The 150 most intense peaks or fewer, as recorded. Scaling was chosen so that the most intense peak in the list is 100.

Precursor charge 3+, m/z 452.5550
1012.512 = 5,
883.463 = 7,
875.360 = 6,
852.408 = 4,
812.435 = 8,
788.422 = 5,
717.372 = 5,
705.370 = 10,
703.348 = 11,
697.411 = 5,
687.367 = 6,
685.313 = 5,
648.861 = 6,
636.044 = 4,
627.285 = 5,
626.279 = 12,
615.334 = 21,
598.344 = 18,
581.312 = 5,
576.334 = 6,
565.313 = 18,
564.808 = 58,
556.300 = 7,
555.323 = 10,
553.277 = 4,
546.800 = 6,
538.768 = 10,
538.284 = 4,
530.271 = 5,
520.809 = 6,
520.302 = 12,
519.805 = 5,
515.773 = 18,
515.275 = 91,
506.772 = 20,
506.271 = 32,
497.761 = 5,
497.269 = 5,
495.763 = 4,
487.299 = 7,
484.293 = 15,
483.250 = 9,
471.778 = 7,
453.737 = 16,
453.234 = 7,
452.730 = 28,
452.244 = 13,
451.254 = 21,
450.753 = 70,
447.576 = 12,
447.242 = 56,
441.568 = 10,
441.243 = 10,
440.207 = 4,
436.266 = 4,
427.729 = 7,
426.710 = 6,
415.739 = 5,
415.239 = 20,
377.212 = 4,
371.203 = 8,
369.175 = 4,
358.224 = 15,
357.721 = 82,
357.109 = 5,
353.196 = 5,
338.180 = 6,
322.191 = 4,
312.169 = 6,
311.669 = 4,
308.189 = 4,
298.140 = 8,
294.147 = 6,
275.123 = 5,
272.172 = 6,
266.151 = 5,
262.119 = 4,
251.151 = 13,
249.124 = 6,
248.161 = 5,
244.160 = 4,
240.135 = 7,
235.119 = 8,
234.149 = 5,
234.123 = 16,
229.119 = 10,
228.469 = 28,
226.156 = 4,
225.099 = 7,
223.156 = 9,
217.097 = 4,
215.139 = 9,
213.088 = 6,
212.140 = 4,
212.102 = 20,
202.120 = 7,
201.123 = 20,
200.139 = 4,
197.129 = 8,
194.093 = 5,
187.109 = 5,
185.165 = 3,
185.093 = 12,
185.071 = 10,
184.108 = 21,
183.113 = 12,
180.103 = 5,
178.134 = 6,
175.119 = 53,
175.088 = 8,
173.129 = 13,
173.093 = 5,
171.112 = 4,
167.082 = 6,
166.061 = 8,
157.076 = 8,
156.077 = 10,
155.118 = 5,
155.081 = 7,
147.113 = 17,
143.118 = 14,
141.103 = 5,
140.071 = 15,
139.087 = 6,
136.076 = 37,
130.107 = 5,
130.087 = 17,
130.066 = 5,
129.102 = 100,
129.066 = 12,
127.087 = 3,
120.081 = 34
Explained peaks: 147.113: y1 +K | 248.161: y2 +T | 576.334: y5 +AEK | 705.370: y6 +E | 353.196: y6++ | 852.408: y7 +M[+15.9949] | 426.710: y7++ | 483.250: y8++ +L | 262.119: b2 +NF | 129.102: y1-H2O | 130.087: y1-NH3 | 687.367: y6-H2O | 451.254: y8-CH4SO++ | 538.768: y9-H2O++ | 234.123: a2 | 120.081: immonium F | 130.107: y1-H2O 13C
Top candidate: NFELM[+15.9949]EAEKTK
Estimated probability: 90%
Modifications: oxidation on M5
Monoisotopic mass: 1354.6439 Da
Intensity explained: 17%
Cleavages seen: 7 of 10
Protein: Erlin-1 (ERLIN1, O75477)
Species: Homo sapiens
Neutral mass: 1354.643 Da
Residues whose order the peaks leave open: N1-F2, A7-K9

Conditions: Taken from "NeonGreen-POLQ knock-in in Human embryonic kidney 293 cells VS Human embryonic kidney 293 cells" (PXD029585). Sample origin: Homo sapiens. Recorded for this sample: strain: HEK-293T; material: nuclear extract; extract: mNeonGreen-Trap immunoprecipitation. Protease for the digest: trypsin. How were the spectra acquired? On Orbitrap Exploris 480, using HCD.